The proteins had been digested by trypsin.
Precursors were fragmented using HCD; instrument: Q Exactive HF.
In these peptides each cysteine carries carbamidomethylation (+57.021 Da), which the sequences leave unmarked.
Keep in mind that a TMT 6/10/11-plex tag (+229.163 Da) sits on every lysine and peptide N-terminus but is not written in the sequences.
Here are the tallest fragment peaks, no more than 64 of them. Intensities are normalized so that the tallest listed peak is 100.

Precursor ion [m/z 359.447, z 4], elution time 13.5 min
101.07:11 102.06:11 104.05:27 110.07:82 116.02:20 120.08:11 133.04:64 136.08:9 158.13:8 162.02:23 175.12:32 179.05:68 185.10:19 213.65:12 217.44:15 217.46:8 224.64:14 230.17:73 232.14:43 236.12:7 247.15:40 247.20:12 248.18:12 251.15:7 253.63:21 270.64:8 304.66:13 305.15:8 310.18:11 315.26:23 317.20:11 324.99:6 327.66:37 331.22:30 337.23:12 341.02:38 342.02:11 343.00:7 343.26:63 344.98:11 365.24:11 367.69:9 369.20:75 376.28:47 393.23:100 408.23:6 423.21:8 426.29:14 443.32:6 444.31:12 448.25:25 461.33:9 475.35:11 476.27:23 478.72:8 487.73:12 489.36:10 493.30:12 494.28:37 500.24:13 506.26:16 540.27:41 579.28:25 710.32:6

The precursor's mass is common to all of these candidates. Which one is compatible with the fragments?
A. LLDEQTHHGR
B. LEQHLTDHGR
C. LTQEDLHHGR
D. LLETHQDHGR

The answer is C, LTQEDLHHGR.

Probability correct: 99%
Peak assignments:
y1 +R	175.12
y2 +G	232.14
y3 +H	369.20
y3²⁺	185.10
y4 +H	506.26
y4²⁺	253.63
y5²⁺ +L	310.18
y6²⁺ +D	367.69
b1 +L	343.26
b2 +T	444.31
y7-H2O²⁺	423.21
y8-NH3²⁺	487.73
b2-H2O	426.29
a1	315.26
immonium Q	101.07
immonium E	102.06
immonium H	110.07
whole tag	230.17